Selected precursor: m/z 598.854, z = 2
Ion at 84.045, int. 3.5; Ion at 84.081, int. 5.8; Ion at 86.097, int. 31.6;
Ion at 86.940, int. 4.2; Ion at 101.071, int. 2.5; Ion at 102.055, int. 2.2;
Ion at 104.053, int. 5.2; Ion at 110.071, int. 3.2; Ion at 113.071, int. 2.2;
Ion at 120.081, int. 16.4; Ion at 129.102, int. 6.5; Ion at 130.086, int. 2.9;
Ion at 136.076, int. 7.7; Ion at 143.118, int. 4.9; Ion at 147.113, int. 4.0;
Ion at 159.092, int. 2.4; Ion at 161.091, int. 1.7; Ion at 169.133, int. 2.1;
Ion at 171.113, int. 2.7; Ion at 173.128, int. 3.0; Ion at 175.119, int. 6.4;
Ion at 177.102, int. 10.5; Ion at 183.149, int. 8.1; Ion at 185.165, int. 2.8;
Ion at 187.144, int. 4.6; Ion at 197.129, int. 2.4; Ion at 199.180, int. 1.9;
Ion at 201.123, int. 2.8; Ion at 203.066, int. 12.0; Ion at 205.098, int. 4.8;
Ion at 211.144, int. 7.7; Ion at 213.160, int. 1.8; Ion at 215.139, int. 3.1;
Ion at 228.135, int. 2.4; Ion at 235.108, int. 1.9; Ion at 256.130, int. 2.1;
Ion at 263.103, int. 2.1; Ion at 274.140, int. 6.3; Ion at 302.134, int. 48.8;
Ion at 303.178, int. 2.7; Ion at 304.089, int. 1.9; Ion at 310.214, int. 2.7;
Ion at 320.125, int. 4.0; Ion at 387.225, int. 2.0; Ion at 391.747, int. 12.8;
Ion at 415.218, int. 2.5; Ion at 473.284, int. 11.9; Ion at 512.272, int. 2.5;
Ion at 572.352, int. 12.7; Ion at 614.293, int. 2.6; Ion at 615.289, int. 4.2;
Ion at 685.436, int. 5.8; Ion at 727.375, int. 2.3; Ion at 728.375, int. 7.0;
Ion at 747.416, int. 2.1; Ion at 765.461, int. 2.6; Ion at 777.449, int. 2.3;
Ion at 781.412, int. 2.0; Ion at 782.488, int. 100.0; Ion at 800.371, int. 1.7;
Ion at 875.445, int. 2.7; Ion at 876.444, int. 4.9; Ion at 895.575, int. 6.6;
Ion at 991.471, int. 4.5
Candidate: SDVLPLVGIGAR
Match confidence: 0.99
Mods: none | Monoisotopic mass: 1195.6925 Da | Explained intensity: 66% | Bond coverage: 8 of 11 | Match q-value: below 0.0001 | Observed mass: 1195.693 Da
Assignments: 782.488 (y8); 302.134 (b3); 86.097 (imm L/I); 391.747 (y8(2+)); 572.352 (y6); 203.066 (b2); 473.284 (y5); 183.149 (int(LP-CO)); 211.144 (int(LP)); 895.575 (y9); 175.119 (y1); 274.140 (a3); 685.436 (y7); 143.118 (int(GI-CO)); 185.165 (int(VL-CO)); 310.214 (int(VLP)); 303.178 (y3); 171.113 (int(GI)); 765.461 (y8-NH3); 512.272 (b5); 415.218 (b4); 228.135 (int(GIG)); 387.225 (a4); 213.160 (int(VL))

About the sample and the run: Organism: Maribacter sp. MAR_2009_72. Cleaved with trypsin. The instrument in this experiment was Q Exactive HF; ions were fragmented by HCD.